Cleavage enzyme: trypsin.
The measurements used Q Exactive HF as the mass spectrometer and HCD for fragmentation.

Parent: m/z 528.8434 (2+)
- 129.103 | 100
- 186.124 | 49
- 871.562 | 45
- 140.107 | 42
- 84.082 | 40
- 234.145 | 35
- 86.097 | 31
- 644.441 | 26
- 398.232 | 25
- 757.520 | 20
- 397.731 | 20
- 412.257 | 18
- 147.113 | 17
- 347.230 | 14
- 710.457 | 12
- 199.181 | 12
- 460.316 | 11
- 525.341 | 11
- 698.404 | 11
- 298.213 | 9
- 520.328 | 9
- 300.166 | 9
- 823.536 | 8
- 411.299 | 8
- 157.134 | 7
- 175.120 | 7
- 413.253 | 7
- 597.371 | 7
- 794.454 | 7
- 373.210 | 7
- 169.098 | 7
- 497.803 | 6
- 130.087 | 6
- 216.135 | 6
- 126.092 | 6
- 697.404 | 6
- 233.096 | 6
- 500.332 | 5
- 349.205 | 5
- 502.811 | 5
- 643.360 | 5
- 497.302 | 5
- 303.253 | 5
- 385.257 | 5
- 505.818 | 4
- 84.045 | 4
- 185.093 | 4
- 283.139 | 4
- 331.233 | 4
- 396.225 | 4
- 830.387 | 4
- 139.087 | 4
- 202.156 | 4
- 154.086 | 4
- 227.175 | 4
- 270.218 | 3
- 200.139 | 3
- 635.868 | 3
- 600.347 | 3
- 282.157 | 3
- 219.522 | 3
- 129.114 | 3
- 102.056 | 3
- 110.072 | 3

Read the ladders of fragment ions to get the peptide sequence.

With m/z 528.8434 and charge 2+, the precursor has a neutral mass of 1055.672 Da.

Stepping through the y ions from the C-terminus, beginning from water plus a proton (19.018):
y1 147.113: +128.095 = K
y2 234.145: +87.032 = S
y3 347.230: +113.085 = L/I
y4 460.316: +113.086 = L/I
y? 644.441: +184.125 = perhaps A + L/I (order unknown)
y? 757.520: +113.079 = L/I
y? 871.562: +114.042 = N
MH+ exceeds the last y ion by 185.12, corresponding to perhaps G + K (order unknown)

b ladder (N-terminus first), start = proton (1.007):
b2 186.124: +185.117 = perhaps G + K (order unknown)
b3 300.166: +114.042 = N
b4 413.253: +113.087 = L/I
b? 597.371: +184.118 = perhaps A + L/I (order unknown)
b? 710.457: +113.086 = L/I
b? 823.536: +113.079 = L/I
How far from the last b ion to MH+ minus water? 215.13 = perhaps K + S (order unknown)

Together the steps give [185.117]NL[184.118]LLSK, with each open stretch written as its mass. L is written for L/I.

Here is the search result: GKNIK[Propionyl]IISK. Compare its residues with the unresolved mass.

GK weighs 185.116, for the gap of 185.117.
K[Propionyl] weighs 184.121, for the gap of 184.118.
Whole peptide: calculated 1055.670 Da, measured 1055.672.

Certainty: 90%
Annotation: 147.11 (y1) | 234.15 (y2) | 347.23 (y3) | 460.32 (y4) | 644.44 (y5) | 757.52 (y6) | 871.56 (y7) | 500.33 (y8^2+) | 186.12 (b2) | 300.17 (b3) | 413.25 (b4) | 597.37 (b5) | 710.46 (b6) | 823.54 (b7) | 129.10 (y1-18) | 130.09 (y1-17) | 216.14 (y2-18) | 169.10 (b2-17) | 282.16 (b3-18) | 283.14 (b3-17) | 396.23 (b4-17) | 385.26 (a4) | 520.33 (prec-17^2+) | 199.18 (int(II-28)) | 227.18 (int(II)) | 270.22 (int(IK[Propionyl]-28)) | 298.21 (int(IK[Propionyl])) | 411.30 (int(IK[Propionyl]I)) | 412.26 (int(NIK[Propionyl])) | 525.34 (int(NIK[Propionyl]I)) | 84.08 (K-17 immonium) | 86.10 (L/I immonium)